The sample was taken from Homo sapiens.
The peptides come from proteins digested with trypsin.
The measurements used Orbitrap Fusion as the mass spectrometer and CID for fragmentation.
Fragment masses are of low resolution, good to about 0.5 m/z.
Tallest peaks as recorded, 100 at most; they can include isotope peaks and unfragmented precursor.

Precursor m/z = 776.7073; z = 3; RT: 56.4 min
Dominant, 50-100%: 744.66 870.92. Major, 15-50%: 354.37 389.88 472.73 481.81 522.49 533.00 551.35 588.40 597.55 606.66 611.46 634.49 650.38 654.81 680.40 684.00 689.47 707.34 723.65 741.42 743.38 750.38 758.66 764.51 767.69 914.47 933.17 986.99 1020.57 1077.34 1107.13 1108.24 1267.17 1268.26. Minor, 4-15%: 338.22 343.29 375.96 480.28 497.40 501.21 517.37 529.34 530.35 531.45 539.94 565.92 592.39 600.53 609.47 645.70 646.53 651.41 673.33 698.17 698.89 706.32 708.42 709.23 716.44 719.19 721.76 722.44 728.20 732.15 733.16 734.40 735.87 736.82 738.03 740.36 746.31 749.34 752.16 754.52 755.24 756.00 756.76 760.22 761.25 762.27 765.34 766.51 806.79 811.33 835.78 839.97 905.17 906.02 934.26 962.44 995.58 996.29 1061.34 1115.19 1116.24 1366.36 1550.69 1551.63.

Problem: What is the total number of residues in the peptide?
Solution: The peptide has 19 residues.

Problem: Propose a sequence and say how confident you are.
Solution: [TMT6plex]-IHAVGAPSVC[Carbamidomethyl]SSC[Carbamidomethyl]GQSYYR, probability 99%

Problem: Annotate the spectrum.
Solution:
* 338.22 = y2
* 343.29 = b1
* 354.37 = b5++
* 389.88 = b6++
* 480.28 = b2
* 481.81 = b8++
* 501.21 = y3
* 522.49 = b9-H2O++
* 531.45 = b9++
* 551.35 = b3
* 588.40 = y4
* 611.46 = b10++
* 634.49 = y10++
* 650.38 = b4
* 651.41 = b4 M+1
* 654.81 = b11++
* 684.00 = y11++
* 689.47 = b12-H2O++ or b5-H2O
* 707.34 = b5
* 708.42 = b5 M+1
* 716.44 = y5
* 750.38 = a6
* 755.24 = y6-H2O
* 806.79 = b14++
* 811.33 = y14++
* 839.97 = y15++
* 870.92 = b15++
* 914.47 = b16++
* 933.17 = y7
* 934.26 = y7 M+1
* 962.44 = b8
* 986.99 = b17-H2O++
* 996.29 = b17++
* 1020.57 = y8
* 1077.34 = b18++
* 1107.13 = y9
* 1108.24 = y9 M+1
* 1267.17 = y10
* 1268.26 = y10 M+1
* 1366.36 = y11
* 1550.69 = y13
* 1551.63 = y13 M+1

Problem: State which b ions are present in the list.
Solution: b1, b2, b3, b4, b5, b6, b8, b9, b10, b11, b14, b15, b16, b17 and b18.

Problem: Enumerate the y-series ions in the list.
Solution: y2, y3, y4, y5, y7, y8, y9, y10, y11, y13, y14 and y15.

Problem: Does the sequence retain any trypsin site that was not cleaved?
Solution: None were missed.